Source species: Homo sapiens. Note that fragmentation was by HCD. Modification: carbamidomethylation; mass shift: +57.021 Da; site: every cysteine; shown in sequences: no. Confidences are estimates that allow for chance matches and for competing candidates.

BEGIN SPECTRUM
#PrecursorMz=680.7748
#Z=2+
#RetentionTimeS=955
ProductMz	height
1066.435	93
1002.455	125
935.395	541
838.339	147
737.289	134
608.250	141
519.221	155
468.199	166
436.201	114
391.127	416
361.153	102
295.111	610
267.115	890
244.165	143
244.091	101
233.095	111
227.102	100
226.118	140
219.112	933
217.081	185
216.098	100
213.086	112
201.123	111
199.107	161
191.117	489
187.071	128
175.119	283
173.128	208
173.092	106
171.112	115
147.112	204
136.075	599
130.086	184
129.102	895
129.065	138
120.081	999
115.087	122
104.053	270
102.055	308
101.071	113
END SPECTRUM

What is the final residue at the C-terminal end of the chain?
Lysine, i.e. K.

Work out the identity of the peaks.
147.112 y1 +K; 436.201 y4 +DSS; 608.250 y6 +GD; 737.289 y7 +E; 838.339 y8 +T; 935.395 y9 +P; 468.199 y9^2; 1066.435 y10 +M; 295.111 b2 +YM; 129.102 y1-H2O; 130.086 y1-NH3; 267.115 a2; 102.055 imm(E); 104.053 imm(M); 136.075 imm(Y)

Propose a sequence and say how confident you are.
1. YMMPTEGDDSSK	0.99